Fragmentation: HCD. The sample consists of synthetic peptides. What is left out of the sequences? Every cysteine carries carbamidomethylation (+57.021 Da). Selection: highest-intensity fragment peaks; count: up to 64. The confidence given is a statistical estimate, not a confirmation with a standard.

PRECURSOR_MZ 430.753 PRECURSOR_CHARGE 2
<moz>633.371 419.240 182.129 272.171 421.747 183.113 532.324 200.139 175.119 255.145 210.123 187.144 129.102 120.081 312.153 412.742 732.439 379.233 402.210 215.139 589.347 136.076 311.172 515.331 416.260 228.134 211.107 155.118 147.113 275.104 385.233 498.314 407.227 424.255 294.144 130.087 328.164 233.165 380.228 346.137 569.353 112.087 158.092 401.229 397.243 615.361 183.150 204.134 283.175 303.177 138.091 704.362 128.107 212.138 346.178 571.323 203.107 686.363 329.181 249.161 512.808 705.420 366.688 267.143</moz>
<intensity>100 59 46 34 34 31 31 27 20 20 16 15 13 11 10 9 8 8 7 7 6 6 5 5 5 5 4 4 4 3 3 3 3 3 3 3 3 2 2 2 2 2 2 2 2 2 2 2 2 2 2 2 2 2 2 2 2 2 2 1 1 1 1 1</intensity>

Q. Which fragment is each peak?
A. imm(R-17) = 112.09, imm(F) = 120.08, y1-17 = 158.09, y1 = 175.12, internal TL-28 = 187.14, a2 = 200.14, b2-18 = 210.12, b2-17 = 211.11, internal TL = 215.14, b2 = 228.13, y2-17 = 255.15, y2 = 272.17, b3-18 = 311.17, b3-17 = 312.15, b3 = 329.18, y3-18 = 401.23, y3-17 = 402.21, y3 = 419.24, prec-18^2 = 421.75, b4-18 = 424.26, y4 = 532.32, b5-18 = 571.32, y5-18 = 615.36, y5 = 633.37, y6 = 732.44

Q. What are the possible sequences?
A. QVTLFPR (firm)